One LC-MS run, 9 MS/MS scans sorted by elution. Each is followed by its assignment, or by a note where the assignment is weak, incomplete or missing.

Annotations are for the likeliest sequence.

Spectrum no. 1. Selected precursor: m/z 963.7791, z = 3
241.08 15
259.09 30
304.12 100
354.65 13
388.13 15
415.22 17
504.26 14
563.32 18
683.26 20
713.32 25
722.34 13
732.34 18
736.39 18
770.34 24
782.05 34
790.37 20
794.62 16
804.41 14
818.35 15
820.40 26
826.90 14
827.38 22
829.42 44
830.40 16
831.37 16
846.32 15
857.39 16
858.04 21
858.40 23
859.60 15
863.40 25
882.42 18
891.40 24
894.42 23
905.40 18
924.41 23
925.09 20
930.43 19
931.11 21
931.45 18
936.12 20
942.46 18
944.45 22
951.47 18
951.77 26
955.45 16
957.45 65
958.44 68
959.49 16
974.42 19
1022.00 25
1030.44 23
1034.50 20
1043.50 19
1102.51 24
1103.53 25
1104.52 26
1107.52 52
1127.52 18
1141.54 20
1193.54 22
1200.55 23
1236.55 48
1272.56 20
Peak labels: p-H2O(3+) = 957.45, y9 = 1107.52, y10 = 1236.55, y7 = 829.42, y17(2+) = 1022.00, y18(2+) = 1103.53, b12(2+) = 713.32, b13(2+) = 770.34, b15(2+) = 891.40, b9 = 1102.51, b17(2+) = 1030.44, y8 = 944.45, b21(2+) = 1272.56, b6 = 683.26, b8 = 974.42, y12(2+) = 732.34, y5 = 563.32, y7(2+) = 415.22, b7 = 846.32
Candidate peptides:
1. VSDEDHYKKGEHNLEYDHEAFLGR as its M+1 isotope 99%
Modified residues: none
Theoretical neutral mass: 2887.3161 Da
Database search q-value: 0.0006
Order not shown by the fragments: V1-H6, G10-H12, H18-E19, A20-F21, L22-R24

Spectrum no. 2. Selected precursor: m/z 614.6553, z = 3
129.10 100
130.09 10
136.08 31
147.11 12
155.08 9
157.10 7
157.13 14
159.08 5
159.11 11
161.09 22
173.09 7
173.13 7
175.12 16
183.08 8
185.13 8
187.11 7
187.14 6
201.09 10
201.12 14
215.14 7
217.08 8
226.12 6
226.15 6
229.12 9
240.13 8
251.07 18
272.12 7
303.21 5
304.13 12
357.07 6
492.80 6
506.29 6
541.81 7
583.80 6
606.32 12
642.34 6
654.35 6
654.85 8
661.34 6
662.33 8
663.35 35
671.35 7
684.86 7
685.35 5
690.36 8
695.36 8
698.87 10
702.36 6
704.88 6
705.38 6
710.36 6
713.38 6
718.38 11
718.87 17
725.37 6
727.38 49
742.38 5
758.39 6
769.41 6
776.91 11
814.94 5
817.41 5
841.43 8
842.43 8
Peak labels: b14(2+) = 727.38, b12(2+) = 663.35, y2 = 161.09, b14-NH3(2+) = 718.87, a2 = 157.13, b11(2+) = 606.32, b14-H2O(2+) = 718.38, b15(2+) = 776.91, b13(2+) = 698.87, b16(2+) = 841.43, b13-NH3(2+) = 690.36, b2 = 185.13, b12-NH3(2+) = 654.85, y3-H2O = 272.12, b10(2+) = 541.81, b12-H2O(2+) = 654.35, b9(2+) = 506.29
Candidate peptides:
1. ALRKPCQTIAENAGVEAA 90%

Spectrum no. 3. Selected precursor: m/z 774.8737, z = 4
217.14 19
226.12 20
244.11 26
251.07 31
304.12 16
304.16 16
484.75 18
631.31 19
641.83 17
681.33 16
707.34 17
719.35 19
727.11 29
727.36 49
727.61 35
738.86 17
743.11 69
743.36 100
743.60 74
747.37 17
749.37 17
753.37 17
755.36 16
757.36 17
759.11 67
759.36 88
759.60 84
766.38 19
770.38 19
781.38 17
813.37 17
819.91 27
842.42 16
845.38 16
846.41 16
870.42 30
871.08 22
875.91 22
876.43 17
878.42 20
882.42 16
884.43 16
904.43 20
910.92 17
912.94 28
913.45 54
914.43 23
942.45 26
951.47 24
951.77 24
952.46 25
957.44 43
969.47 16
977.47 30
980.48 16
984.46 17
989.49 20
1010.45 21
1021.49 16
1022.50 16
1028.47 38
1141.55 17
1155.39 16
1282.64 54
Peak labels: y17(2+) 13C = 913.45, y11 = 1282.64, b9 = 1028.47, y18(2+) = 977.47, y17(2+) = 912.94, y15(2+) = 819.91, b2 = 244.11, y16-NH3(2+) = 875.91, b9-H2O = 1010.45, y17-NH3(2+) = 904.43, y11(2+) = 641.83, b10 = 1141.55, y16(2+) = 884.43
Candidate peptides:
1. GWVNGHEFTIEGEGNGKPYEGKQTANFK as its M+2 isotope 90%
Modified residues: none
Theoretical neutral mass: 3093.4581 Da
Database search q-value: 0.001
Order not shown by the fragments: G1-W2, V3-T9, G14-K17, P18-K28

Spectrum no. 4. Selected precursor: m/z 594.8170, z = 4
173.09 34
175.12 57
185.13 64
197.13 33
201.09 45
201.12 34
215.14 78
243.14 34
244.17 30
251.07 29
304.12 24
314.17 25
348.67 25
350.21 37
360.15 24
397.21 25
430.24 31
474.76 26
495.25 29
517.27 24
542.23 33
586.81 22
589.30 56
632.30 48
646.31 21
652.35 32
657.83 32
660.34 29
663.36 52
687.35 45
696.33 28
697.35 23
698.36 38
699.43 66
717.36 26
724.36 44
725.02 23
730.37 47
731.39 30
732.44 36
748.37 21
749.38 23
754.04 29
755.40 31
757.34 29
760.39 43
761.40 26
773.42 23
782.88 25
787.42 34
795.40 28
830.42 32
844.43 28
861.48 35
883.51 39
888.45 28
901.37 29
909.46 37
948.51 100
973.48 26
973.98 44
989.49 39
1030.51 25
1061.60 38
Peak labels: y8 = 948.51, b2 = 185.13, y9 = 1061.60, y6 = 732.44, y7 = 861.48, b12(2+) = 657.83, y11(2+) = 652.35, b8 = 830.42, y15(2+) = 888.45, y8(2+) = 474.76, y18(3+) = 697.35, b14-NH3(2+) = 749.38, y13(2+) = 773.42, y10-NH3(2+) = 586.81
Candidate peptides:
1. IATSKVDDLENQLSESQTIRK as its M+1 isotope 90%
Modified residues: none
Theoretical neutral mass: 2374.2340 Da
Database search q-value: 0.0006
Order not shown by the fragments: I1-A2, S4-V6, L9-E10, N11-Q12, S16-K21

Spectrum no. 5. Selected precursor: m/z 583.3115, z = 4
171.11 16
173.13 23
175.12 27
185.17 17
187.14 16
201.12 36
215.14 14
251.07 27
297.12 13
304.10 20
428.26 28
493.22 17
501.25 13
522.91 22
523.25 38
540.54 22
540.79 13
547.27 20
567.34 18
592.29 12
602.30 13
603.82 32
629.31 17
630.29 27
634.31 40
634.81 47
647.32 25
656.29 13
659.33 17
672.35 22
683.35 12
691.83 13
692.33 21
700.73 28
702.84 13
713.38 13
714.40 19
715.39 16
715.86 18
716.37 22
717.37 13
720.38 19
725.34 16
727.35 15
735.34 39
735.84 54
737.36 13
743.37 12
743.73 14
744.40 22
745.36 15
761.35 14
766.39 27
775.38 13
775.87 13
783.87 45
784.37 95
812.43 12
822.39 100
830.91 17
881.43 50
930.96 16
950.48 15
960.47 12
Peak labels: y14-NH3(2+) = 822.39, y15(2+) = 881.43, y10(2+) = 603.82, y13(2+) = 766.39, y1 = 175.12, y19(4+) = 540.54, y11(2+) = 672.35, y9(2+) = 547.27, y19(3+) = 720.38, y12(2+) = 715.86, y14(2+) = 830.91, b2 = 171.11, y16(2+) = 930.96, y19(4+) 13C = 540.79
Candidate peptides:
1. GIKGLVTETSHLDSNEGIRFR as its M+1 isotope 99%
Modified residues: none
Theoretical neutral mass: 2328.2186 Da
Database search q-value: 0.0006
Order not shown by the fragments: G1-I2, K3-L5, D13-F20

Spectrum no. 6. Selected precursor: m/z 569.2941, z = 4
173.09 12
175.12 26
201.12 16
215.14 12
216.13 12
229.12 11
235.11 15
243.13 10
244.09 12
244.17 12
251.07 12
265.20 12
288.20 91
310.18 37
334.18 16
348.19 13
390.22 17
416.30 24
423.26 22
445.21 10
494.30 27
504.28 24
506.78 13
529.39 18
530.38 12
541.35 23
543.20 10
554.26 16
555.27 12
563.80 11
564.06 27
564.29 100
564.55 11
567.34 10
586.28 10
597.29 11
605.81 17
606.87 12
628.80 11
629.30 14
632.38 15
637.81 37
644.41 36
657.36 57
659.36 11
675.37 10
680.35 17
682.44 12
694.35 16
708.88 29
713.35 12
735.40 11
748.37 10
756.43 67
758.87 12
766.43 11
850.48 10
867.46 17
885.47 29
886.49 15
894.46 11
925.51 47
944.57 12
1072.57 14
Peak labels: b10(2+) = 564.29, y6 = 756.43, y5 = 657.36, y2 = 310.18, b11(2+) = 637.81, y7 = 885.47, y4 = 494.30, y3 = 423.26, b8-NH3 = 867.46, int(VYA) = 334.18, b12(2+) = 694.35, b11-H2O(2+) 13C = 629.30, int(YAL) = 348.19, b9(2+) = 506.78, b13(2+) = 758.87, b11-H2O(2+) = 628.80
Candidate peptides:
1. KLSKQPSDQDM(ox)LEVYALYK as its M+2 isotope 99%
Modified residues: oxidation on M11
Theoretical neutral mass: 2271.1457 Da
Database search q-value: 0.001
Order not shown by the fragments: K1-Q9, Y18-K19

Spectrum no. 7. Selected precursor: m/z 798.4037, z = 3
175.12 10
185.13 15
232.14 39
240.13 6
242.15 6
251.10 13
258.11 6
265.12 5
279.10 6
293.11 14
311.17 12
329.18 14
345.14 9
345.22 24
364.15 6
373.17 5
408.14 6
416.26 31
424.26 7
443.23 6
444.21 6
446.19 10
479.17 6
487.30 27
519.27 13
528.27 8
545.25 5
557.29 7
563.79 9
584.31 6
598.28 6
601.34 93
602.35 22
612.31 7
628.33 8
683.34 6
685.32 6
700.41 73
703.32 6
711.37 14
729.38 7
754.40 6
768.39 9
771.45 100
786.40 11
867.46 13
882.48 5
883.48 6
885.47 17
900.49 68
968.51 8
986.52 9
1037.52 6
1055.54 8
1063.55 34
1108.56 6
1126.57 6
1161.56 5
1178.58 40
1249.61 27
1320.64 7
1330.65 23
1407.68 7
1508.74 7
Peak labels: no ion series assigned
Candidate peptides: unassigned

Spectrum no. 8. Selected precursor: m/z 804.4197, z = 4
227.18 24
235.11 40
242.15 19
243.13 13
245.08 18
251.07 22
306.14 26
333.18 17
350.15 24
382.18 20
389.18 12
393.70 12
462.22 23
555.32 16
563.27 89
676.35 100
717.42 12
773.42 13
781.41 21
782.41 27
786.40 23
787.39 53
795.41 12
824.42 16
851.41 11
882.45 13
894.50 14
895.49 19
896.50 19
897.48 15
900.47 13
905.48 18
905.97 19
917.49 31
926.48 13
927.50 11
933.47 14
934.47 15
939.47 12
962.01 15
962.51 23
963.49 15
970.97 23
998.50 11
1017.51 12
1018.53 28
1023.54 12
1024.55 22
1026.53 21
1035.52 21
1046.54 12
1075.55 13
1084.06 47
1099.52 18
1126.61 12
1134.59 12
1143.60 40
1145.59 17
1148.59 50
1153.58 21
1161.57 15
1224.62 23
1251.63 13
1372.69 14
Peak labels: y6 = 676.35, y5 = 563.27, y7-NH3 = 787.39, b19(2+) = 1148.59, b18(2+) = 1084.06, y8 = 917.49, b2 = 227.18, b16(2+) 13C = 962.51, y7-H2O = 786.40, y4 = 462.22, b17(2+) = 1026.53, int(QL) = 242.15, int(ED) = 245.08, b15(2+) = 905.48, y3 = 333.18, b5 = 555.32, y10 = 1161.57, b16(2+) = 962.01, y8-NH3 = 900.47, b18-NH3(2+) = 1075.55, int(LE) = 243.13, b8 = 926.48, y7-H2O(2+) = 393.70, y9 = 1046.54
Candidate peptides:
1. LLEAQLEEKKQQIEELEDELQITEDAK as its M+2 isotope 90%
Modified residues: none
Theoretical neutral mass: 3211.6347 Da
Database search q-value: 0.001
Order not shown by the fragments: E3-Q5, L6-E8, K9-E15, L20-Q21, D25-K27

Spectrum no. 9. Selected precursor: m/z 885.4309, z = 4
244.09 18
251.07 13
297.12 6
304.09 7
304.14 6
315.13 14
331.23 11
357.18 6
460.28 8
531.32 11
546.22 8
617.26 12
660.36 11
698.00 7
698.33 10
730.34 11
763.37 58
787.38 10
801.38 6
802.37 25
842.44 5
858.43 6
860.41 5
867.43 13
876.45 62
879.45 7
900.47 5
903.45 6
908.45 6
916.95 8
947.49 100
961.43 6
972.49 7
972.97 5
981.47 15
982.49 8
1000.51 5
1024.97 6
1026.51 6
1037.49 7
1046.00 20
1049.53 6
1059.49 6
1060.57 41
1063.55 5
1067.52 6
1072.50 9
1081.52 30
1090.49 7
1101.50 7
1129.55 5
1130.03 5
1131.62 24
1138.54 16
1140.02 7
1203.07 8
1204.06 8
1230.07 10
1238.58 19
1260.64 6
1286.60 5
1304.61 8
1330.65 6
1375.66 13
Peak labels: y9 = 947.49, y8 = 876.45, y7 = 763.37, y10 = 1060.57, b19(2+) = 1081.52, b21(3+) = 802.37, y11 = 1131.62, b18(2+) = 1046.00, b22(2+) = 1238.58, int(NE) = 244.09, b20(2+) = 1138.54, b17(2+) = 981.47, int(NEA) = 315.13, b12 = 1375.66, y6 = 660.36, y3 = 331.23, y5 = 531.32, b22-NH3(2+) = 1230.07, b19-H2O(2+) = 1072.50, b21(2+) = 1203.07, b11 = 1304.61, y4 = 460.28, b16(2+) = 916.95, b18-NH3(2+) = 1037.49, y8-H2O = 858.43, b3 = 357.18, y12 = 1260.64, b24(2+) = 1330.65, b16-NH3(2+) = 908.45, int(NEA-H2O) = 297.12, b8 = 961.43, b15(2+) = 860.41, b20-NH3(2+) = 1130.03, b11-H2O = 1286.60, b17-NH3(2+) = 972.97
Candidate peptides:
1. INEAEKEM[+15.9949]ETLAKESIEEANEAIALCEAELAK as its M+3 isotope 90%

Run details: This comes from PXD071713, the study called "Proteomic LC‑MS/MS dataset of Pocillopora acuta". The sample was obtained from Pocillopora acuta. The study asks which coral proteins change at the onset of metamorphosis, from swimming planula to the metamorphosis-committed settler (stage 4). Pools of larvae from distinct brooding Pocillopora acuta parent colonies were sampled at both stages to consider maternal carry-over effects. The sample: material: whole larvae (pool of 10); time: planula larva. The protease here was trypsin. Run on Q Exactive HF, fragmented with HCD.